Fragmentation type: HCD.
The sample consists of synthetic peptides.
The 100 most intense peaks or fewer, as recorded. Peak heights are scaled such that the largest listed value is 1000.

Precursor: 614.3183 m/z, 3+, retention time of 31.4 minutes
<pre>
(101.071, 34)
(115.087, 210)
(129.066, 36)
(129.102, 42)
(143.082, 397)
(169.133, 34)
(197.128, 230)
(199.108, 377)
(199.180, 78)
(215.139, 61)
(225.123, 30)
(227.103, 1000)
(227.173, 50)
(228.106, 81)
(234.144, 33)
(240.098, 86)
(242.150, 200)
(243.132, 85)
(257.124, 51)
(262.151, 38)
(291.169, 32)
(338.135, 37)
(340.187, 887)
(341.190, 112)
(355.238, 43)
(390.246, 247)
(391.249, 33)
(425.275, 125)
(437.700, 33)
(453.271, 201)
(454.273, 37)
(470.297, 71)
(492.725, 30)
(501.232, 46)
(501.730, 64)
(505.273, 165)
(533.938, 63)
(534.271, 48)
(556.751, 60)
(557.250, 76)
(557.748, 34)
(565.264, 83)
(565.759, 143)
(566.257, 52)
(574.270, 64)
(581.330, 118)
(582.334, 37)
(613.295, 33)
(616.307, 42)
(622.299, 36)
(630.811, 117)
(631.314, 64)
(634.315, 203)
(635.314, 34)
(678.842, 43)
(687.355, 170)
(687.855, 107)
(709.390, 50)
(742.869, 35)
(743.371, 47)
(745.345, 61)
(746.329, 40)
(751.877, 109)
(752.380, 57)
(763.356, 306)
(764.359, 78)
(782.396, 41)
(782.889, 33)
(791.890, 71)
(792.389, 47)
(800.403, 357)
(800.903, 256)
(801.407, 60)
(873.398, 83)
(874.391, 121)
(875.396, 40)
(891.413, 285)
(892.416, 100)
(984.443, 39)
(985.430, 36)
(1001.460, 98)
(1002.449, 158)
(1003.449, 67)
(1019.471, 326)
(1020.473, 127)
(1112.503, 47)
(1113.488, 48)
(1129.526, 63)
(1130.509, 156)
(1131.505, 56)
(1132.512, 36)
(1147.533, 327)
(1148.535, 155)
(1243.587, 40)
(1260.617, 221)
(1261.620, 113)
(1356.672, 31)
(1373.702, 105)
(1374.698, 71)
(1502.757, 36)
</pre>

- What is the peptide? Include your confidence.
  AAVPELLQQQEEDRSK (prob. 99%)

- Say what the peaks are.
  * 101.07 = immonium Q
* 115.09 = a2
* 129.10 = y1-H2O
* 143.08 = b2
* 169.13 = internal-VP-CO
* 197.13 = internal-VP
* 199.11 = internal-PE-CO
* 199.18 = internal-LL-CO
* 215.14 = internal-EL-CO
* 225.12 = internal-EL-H2O
* 227.10 = internal-PE
* 227.17 = internal-LL
* 228.11 = internal-PE 13C
* 234.14 = y2
* 242.15 = b3
* 243.13 = internal-EL
* 257.12 = internal-QQ
* 340.19 = internal-PEL
* 341.19 = internal-PEL 13C
* 390.25 = y3
* 391.25 = y3 13C
* 437.70 = y7-NH3(2+)
* 453.27 = internal-PELL
* 454.27 = internal-PELL 13C
* 501.23 = y8-H2O(2+)
* 501.73 = y8-NH3(2+)
* 505.27 = y4
* 533.94 = y13(3+)
* 534.27 = y13(3+) 13C
* 565.26 = y9-H2O(2+)
* 565.76 = y9-NH3(2+)
* 566.26 = y9-NH3(2+) 13C
* 574.27 = y9(2+)
* 581.33 = b6
* 582.33 = b6 13C
* 616.31 = y5-H2O
* 622.30 = y10-NH3(2+)
* 630.81 = y10(2+)
* 631.31 = y10(2+) 13C
* 634.32 = y5
* 635.31 = y5 13C
* 678.84 = y11-NH3(2+)
* 687.36 = y11(2+)
* 687.86 = y11(2+) 13C
* 709.39 = internal-PELLQQ
* 742.87 = y12-H2O(2+)
* 743.37 = y12-H2O(2+) 13C
* 745.35 = y6-H2O
* 746.33 = y6-NH3
* 751.88 = y12(2+)
* 752.38 = y12(2+) 13C
* 763.36 = y6
* 764.36 = y6 13C
* 791.89 = y13-NH3(2+)
* 792.39 = y13-NH3(2+) 13C
* 800.40 = y13(2+)
* 800.90 = y13(2+) 13C
* 801.41 = y13(2+) 13C2
* 873.40 = y7-H2O
* 874.39 = y7-NH3
* 875.40 = y7-NH3 13C
* 891.41 = y7
* 892.42 = y7 13C
* 1001.46 = y8-H2O
* 1002.45 = y8-NH3
* 1003.45 = y8-NH3 13C
* 1019.47 = y8
* 1020.47 = y8 13C
* 1129.53 = y9-H2O
* 1130.51 = y9-NH3
* 1131.51 = y9-NH3 13C
* 1132.51 = y9-NH3 13C2
* 1147.53 = y9
* 1148.54 = y9 13C
* 1243.59 = y10-NH3
* 1260.62 = y10
* 1261.62 = y10 13C
* 1356.67 = y11-NH3
* 1373.70 = y11
* 1374.70 = y11 13C
* 1502.76 = y12